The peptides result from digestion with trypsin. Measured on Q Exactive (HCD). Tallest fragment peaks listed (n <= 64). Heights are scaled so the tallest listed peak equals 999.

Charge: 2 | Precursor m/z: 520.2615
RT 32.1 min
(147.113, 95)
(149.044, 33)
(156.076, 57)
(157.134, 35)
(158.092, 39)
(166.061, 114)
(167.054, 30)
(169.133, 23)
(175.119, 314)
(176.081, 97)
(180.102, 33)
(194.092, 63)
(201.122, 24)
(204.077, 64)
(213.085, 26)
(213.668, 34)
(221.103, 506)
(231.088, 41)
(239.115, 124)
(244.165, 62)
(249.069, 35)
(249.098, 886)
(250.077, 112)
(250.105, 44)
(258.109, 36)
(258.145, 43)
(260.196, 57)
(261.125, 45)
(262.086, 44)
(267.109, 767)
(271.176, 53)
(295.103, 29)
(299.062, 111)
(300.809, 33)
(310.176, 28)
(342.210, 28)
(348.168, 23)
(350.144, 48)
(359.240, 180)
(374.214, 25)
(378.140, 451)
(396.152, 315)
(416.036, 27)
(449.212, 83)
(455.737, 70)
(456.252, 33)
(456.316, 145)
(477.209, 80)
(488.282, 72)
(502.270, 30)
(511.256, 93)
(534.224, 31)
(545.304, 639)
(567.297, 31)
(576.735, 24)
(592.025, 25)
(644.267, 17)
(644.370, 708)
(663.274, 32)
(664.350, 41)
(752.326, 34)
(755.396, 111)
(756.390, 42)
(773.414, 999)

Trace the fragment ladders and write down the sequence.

The 2+ precursor at m/z 520.2615 corresponds to a neutral mass of 1038.508 Da.

y fragments, read from the C-terminus, starting with one water and one proton (19.018):
y1 175.119: +156.101 = R
y3 359.240: +184.121 = a gap, perhaps A + L/I
y4 488.282: +129.042 = E
y5 545.304: +57.022 = G
y6 644.370: +99.066 = V
y7 773.414: +129.044 = E
From: last y ion; to: whole peptide (MH+); difference: 266.10 = a gap, perhaps E + H

b-ion ladder, read starting at the N-terminus, from a single proton (1.007):
b2 267.109: +266.102 = a gap, perhaps E + H
b3 396.152: +129.043 = E
b(n) 752.326: +356.174 = an unresolved gap
What remains between the final b ion and the whole peptide (MH+, less water)? 269.18 = a gap, perhaps L/I + R

From b 752.326, y 359.240 and the neutral mass: 71.04 = A
From b 752.326, y 175.119 and the neutral mass: 113.08 = L/I

Reading, N- to C-terminus: <266.102>EVGEALR (unresolved stretches are given as masses). I and L are not distinguished.

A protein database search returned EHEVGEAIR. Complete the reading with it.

266.102 Da is EH, whose residues add up to 266.102.
Peptide mass: 1038.509 Da (calculated).

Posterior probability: 0.99
Explained peaks:
175.119	y1+
359.240	y3+
488.282	y4+
545.304	y5+
644.370	y6+
773.414	y7+
455.737	y8++
267.109	b2+
396.152	b3+
752.326	b7+
158.092	y1-NH3+
271.176	y2-NH3+
342.210	y3-NH3+
755.396	y7-H2O+
756.390	y7-NH3+
249.098	b2-H2O+
378.140	b3-H2O+
477.209	b4-H2O+
663.274	b6-H2O+
239.115	a2+
511.256	precursor-H2O++
258.109	GEA internal